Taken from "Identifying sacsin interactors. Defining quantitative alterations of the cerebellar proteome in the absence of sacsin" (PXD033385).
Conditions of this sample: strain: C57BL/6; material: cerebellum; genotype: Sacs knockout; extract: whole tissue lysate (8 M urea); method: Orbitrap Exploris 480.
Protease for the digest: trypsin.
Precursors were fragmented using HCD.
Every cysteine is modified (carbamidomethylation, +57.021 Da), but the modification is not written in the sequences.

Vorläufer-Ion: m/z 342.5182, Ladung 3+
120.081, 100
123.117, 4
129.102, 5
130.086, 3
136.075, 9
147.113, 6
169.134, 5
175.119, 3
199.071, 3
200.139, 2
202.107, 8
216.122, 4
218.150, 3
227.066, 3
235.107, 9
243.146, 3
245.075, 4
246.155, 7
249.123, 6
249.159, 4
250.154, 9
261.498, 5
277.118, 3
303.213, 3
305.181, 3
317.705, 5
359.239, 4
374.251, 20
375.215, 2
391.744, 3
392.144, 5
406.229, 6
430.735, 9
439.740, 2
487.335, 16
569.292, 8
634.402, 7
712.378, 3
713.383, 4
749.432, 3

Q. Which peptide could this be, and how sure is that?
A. FEDFLARK - confident, 99%

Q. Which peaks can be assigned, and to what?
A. 120.081 is imm. F | 129.102 is y(1)-H2O | 130.086 is y(1)-NH3 | 147.113 is y(1) | 227.066 is ED-H2O internal | 245.075 is ED internal | 249.123 is a(2) | 277.118 is b(2) | 303.213 is y(2) | 317.705 is y(5) 2+ | 374.251 is y(3) | 375.215 is y(6) 2+ | 392.144 is b(3) | 430.735 is y(7)-H2O 2+ | 439.740 is y(7) 2+ | 487.335 is y(4) | 634.402 is y(5) | 749.432 is y(6)

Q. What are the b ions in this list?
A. b2 and b3.

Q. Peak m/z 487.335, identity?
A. Assignment for m/z 487.335: y(4), i.e. the last 4 residues (LARK), charge 1+.